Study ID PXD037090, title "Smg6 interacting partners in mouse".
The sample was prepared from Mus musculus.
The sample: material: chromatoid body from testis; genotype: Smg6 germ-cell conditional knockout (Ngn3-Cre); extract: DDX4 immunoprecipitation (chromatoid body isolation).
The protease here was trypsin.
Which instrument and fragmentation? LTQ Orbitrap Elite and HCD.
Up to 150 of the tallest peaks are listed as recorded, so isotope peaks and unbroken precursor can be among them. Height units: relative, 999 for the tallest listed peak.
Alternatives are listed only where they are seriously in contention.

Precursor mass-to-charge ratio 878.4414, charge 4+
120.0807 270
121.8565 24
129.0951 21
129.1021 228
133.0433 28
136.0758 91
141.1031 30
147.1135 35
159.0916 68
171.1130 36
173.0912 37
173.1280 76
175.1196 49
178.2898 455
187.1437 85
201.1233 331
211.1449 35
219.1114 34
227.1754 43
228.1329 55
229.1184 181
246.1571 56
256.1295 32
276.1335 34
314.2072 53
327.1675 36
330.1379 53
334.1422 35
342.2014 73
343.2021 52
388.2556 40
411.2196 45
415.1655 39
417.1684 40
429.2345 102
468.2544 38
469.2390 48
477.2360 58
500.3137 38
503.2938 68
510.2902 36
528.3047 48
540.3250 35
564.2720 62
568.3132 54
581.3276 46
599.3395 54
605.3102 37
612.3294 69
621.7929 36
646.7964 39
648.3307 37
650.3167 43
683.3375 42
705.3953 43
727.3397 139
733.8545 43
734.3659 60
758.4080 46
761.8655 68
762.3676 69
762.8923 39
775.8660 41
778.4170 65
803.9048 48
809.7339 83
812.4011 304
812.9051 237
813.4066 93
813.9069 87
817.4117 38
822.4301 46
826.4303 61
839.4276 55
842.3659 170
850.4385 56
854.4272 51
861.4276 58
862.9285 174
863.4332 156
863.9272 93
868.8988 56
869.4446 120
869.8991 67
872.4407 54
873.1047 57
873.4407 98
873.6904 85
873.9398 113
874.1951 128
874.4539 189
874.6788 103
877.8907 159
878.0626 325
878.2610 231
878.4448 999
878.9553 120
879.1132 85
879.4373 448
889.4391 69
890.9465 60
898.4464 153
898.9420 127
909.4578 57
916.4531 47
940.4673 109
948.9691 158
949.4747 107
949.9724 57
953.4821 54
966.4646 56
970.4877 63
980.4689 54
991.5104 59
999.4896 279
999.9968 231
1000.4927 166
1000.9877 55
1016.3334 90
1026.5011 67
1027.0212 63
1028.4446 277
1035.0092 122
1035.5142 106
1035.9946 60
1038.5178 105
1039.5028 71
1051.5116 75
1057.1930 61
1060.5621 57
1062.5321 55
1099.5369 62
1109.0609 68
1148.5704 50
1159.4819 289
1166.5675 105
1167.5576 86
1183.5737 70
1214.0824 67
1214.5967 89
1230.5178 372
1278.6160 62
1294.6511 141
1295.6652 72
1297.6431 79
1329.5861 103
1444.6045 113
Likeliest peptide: DLLNGVKPQDVDFATTATPTQMKEMFQSAGIR with an M+1 precursor (prob. 98%)
Calculated mass: 3508.7330 Da
Matched intensity: 36%
Backbone bonds with an ion: 16 of 31
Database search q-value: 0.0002
Protein match: CCA tRNA nucleotidyltransferase 1, mitochondrial (Trnt1, Q8K1J6)
Protein positions: 68-99
Protein's organism: Mus musculus
Precursor neutral mass: 3509.736 Da (M+1 peak)
Order not shown by the fragments: D1-L2, N4-V6, K7-D12, P19-Q21, M22-K23, F26-Q27, S28-I31
Ions assigned:
mz,ion
201.1233,a2
812.4011,y14^2
999.4896,y18^2
120.0807,Imm-F
812.9051,y14^2 isotope
999.9968,y18^2 isotope
874.4539,p-H2O^4 3rd isotope
229.1184,b2
862.9285,y15^2
1000.4927,y18^2 2nd isotope
948.9691,y17^2
863.4332,y15^2 isotope
898.4464,y16^2
1294.6511,b12
874.1951,p-H2O^4 2nd isotope
898.9420,y16^2 isotope
1035.0092,y19^2
873.9398,p-H2O^4 isotope
940.4673,y17-NH3^2
949.4747,y17^2 isotope
1035.5142,y19^2 isotope
1038.5178,y9
813.4066,y14^2 2nd isotope
863.9272,y15^2 2nd isotope
813.9069,y14^2 3rd isotope
873.6904,p-H2O^4
1297.6431,y11
342.2014,b3
1295.6652,b12 isotope
612.3294,b6
889.4391,y16-H2O^2
503.2938,y5
1026.5011,y19-NH3^2
778.4170,y7
1099.5369,y20-H2O^2
909.4578,y8
949.9724,y17^2 2nd isotope
1000.9877,y18^2 3rd isotope
314.2072,a3
1148.5704,y10-H2O
175.1196,y1
469.2390,internal KPQD
327.1675,internal PTQ
334.1422,internal DFA